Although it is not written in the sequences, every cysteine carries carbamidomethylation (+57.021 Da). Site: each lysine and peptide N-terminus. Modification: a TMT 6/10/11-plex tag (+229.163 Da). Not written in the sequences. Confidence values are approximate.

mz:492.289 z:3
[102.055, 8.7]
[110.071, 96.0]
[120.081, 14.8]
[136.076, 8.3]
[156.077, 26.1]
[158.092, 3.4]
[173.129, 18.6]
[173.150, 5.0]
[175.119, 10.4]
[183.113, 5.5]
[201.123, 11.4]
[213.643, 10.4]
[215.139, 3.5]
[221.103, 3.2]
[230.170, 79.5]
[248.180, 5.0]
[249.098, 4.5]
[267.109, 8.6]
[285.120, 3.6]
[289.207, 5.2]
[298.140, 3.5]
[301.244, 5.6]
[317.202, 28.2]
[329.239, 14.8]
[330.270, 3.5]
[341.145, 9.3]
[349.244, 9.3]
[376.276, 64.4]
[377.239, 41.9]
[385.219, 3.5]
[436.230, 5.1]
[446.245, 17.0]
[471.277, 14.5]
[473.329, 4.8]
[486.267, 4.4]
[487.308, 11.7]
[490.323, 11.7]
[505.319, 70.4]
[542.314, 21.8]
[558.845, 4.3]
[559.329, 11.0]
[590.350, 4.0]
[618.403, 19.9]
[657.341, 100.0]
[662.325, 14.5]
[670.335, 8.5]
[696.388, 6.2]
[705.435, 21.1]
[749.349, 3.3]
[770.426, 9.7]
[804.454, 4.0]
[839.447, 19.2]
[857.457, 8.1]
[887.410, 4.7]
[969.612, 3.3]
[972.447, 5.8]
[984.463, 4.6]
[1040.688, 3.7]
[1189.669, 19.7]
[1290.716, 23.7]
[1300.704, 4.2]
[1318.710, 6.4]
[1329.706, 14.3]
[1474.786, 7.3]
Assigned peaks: immonium E (102.055), whole tag (230.170), a1 (289.207), b1 (317.202), int PGAD (341.145), y1 (376.276), b3 (471.277), y2-H2O (487.308), y2 (505.319), b4 (542.314), y3 (618.403), b5 (657.341), y4 (705.435), b6 (770.426), b7-H2O (839.447), b7 (857.457)
Leading candidate: SPGADLSLEK (99%)
Mods: only the fixed ones | Formula: C59[13C]8H113N13[15N]2O21 | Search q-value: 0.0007 | Source protein: Peroxisomal acyl-coenzyme A oxidase 3 (ACOX3, O15254) | Position in protein: 64-73 | Species: Homo sapiens | Measured neutral mass: 1473.845 Da

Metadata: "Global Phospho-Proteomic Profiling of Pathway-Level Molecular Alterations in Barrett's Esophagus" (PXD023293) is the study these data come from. Species sampled: Homo sapiens. Sample conditions: material: esophageal biopsy; multiplexed: Barrett's esophagus, paired adjacent normal and non-Barrett's control biopsies. Enzyme used for proteolysis: trypsin. MS used: Q Exactive HF-X. Fragment peaks have been charge-reduced to 1+ wherever their charge could be determined.